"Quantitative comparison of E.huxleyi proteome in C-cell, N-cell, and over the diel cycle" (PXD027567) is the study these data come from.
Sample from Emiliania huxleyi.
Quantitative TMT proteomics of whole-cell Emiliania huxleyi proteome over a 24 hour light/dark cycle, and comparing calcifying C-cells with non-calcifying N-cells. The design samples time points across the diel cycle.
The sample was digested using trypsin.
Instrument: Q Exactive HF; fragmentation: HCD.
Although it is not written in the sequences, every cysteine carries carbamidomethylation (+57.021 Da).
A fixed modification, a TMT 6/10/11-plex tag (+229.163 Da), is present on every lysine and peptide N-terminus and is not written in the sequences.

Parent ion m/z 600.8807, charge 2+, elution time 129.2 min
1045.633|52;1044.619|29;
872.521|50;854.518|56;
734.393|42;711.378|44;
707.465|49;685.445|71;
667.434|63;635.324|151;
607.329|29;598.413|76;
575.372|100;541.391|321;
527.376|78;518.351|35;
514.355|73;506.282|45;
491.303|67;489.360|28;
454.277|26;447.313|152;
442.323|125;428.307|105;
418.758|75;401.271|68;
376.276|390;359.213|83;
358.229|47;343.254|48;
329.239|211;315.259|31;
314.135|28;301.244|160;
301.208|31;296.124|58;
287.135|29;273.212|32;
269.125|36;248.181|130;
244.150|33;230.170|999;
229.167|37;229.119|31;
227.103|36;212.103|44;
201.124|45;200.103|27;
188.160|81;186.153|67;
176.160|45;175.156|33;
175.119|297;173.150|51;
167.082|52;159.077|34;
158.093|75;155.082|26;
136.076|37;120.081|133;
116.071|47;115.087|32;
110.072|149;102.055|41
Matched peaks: y1 175.119 | y8 872.521 | b1 329.239 | b2 428.307 | b3 527.376 | b4 598.413 | b5 685.445 | y1-NH3 158.093 | y2-NH3 287.135 | b5-H2O 667.434 | a1 301.244 | Imm-E 102.055 | intact tag 230.170
First choice: VVVASLVER (secure, 98%)
Modified residues: only the fixed ones; Chemical formula: C51[13C]4H98N13[15N]O15; Theoretical neutral mass: 1199.7441 Da; Mass error: +2.3 ppm; Share of listed intensity explained: 39%; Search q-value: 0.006; Stretches of unproven order: L6-E8